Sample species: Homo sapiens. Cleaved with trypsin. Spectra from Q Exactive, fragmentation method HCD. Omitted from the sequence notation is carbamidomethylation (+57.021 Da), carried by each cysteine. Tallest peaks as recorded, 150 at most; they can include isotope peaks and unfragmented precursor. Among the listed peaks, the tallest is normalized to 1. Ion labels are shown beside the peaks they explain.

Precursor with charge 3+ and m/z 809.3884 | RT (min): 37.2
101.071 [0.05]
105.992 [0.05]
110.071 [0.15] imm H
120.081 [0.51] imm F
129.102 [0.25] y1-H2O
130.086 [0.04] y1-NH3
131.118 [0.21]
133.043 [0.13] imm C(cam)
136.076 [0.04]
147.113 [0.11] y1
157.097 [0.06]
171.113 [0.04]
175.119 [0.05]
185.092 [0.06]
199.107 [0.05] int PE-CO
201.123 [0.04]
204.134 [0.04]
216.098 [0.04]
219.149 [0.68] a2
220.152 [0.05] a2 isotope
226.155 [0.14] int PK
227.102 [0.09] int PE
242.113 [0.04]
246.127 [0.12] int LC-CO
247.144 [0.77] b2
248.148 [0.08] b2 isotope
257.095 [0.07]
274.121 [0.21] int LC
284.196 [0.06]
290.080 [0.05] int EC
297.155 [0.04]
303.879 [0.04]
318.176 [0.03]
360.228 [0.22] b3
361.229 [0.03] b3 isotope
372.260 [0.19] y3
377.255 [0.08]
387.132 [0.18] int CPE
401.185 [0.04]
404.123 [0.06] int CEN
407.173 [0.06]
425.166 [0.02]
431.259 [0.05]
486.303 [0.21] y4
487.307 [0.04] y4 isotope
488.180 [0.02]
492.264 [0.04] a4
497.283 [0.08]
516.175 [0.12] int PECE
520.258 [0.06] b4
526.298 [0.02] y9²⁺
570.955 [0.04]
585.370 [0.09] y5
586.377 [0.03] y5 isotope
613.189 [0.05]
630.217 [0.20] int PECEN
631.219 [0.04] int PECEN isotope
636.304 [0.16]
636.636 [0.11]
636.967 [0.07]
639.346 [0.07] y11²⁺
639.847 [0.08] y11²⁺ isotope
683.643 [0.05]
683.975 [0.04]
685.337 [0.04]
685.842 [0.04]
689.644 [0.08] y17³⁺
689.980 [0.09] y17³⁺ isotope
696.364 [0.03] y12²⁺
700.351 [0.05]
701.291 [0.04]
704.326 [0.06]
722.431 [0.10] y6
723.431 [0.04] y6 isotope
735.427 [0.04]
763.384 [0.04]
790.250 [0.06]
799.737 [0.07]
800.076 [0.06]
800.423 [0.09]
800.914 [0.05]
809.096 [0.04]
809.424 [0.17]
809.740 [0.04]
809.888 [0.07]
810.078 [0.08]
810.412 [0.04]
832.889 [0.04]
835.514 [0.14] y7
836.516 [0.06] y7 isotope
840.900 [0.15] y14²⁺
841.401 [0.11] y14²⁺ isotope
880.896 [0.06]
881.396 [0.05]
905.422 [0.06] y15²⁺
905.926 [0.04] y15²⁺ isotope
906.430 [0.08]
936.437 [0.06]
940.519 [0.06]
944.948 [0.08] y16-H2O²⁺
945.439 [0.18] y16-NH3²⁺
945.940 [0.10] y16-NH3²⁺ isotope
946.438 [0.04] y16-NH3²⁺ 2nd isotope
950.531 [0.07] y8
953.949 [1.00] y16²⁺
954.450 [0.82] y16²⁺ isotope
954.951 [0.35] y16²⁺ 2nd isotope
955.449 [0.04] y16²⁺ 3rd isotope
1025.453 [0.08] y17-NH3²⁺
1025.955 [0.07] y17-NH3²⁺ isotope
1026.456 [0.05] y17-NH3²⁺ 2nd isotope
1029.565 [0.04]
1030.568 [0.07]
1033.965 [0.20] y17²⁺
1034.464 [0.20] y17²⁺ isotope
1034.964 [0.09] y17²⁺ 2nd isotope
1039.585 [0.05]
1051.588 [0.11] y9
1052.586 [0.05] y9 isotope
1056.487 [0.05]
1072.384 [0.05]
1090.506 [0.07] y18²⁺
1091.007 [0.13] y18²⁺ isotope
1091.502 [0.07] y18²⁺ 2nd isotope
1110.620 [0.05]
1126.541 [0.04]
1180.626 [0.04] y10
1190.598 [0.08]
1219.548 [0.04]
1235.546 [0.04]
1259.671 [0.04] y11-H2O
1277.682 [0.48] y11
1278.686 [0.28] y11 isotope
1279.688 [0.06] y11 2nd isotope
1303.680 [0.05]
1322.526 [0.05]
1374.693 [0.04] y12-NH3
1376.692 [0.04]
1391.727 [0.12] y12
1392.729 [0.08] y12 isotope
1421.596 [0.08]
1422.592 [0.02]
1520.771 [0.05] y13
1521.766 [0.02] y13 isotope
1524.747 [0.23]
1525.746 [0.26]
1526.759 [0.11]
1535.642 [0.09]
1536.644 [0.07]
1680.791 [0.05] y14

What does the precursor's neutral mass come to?
(m/z − 1.00728) × 3 = 2425.143 Da.

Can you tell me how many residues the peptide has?
It has 20 residues.

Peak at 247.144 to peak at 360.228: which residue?
For a gap of 113.084, the match is leucine or isoleucine (L/I), with residue mass 113.084.

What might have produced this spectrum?
FVLCPECENPETDLHVNPKK, 0.99